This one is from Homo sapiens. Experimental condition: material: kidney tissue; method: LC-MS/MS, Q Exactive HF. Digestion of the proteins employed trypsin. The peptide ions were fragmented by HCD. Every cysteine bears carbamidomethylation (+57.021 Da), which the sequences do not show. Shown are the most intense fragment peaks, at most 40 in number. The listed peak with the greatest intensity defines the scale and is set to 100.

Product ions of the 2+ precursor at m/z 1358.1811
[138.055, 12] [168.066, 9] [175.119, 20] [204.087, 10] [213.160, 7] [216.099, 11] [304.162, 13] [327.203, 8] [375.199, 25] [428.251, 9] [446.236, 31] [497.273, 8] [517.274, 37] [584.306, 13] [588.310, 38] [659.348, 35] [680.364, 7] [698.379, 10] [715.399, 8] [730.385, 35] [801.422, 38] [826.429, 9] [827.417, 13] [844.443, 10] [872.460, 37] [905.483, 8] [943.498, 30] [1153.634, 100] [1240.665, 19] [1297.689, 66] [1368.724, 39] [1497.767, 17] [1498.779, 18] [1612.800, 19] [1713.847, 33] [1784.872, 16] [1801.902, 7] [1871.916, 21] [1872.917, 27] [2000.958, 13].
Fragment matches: 175.119 (y1); 304.162 (y2); 375.199 (y3); 446.236 (y4); 517.274 (y5); 588.310 (y6); 659.348 (y7); 730.385 (y8); 801.422 (y9); 872.460 (y10); 943.498 (y11); 1153.634 (y13); 1240.665 (y14); 1297.689 (y15); 1368.724 (y16); 1497.767 (y17); 1612.800 (y18); 1713.847 (y19); 1784.872 (y20); 1871.916 (y21); 2000.958 (y22); 213.160 (b2); 327.203 (b3); 428.251 (b4); 715.399 (b7); 844.443 (b8); 497.273 (b5-H2O); 584.306 (b6-H2O); 698.379 (b7-NH3); 826.429 (b8-H2O); 827.417 (b8-NH3); 216.099 (NT internal); 1498.779 (y17 M+1); 1872.917 (y21 M+1)
Best match: VLNTSSLESATDEAGSPLAAAAAAAAAER [high]
Calculated mass: 2714.3359 Da
Error: +4.3 ppm
Matched intensity: 94%
Cleavages seen: 24 of 28
Source protein: Neurobeachin-like protein 2 (NBEAL2, Q6ZNJ1)
Location: 1632-1660